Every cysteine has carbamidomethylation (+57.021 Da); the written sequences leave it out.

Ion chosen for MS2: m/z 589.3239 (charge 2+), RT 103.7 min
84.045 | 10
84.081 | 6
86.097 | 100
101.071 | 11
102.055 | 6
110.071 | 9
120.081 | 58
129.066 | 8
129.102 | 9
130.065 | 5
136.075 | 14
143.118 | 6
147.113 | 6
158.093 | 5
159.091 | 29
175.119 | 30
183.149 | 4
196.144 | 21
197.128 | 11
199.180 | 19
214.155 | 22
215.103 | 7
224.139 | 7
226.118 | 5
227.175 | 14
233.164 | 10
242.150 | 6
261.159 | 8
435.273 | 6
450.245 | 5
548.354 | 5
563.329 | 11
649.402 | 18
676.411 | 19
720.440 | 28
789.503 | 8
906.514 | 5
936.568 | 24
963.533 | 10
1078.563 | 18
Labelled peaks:
mz,ion
84.045,imm. E-H2O
86.097,imm. L/I
102.055,imm. E
120.081,imm. F
158.093,y1-NH3+
175.119,y1+
215.103,b2+
435.273,y3+
963.533,y7+
1078.563,y8+
Top hit: VDRESRFLR
Certainty: confident
Also possible: -
Formula: C50H84N18O15
Monoisotopic mass: 1176.6364 Da
Precursor error: -2.6 ppm
Intensity explained: 42%
Backbone bonds with an ion: 4 of 8
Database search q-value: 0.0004
Protein: Isoform 2 of WD repeat and SOCS box-containing protein 2 (WSB2, Q9NYS7-2)
Position in protein: 3-11
Species: Homo sapiens
Likely interfering peptide: QIFILLFQR [z=2] - b2+ 242.150, y3+ 450.245, y4+ 563.329, y5+ 676.411, y7+ 936.568

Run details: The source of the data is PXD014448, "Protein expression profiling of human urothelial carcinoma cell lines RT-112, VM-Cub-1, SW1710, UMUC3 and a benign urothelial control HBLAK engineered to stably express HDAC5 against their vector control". Material from Homo sapiens was analysed. Sample details: strain: UM-UC-3; material: cultured cells; genotype: empty vector control; health: urothelial carcinoma; medium: DMEM GlutaMAX with 10% fetal calf serum. Proteolysis was carried out with trypsin. Spectra were recorded on Q Exactive using HCD fragmentation.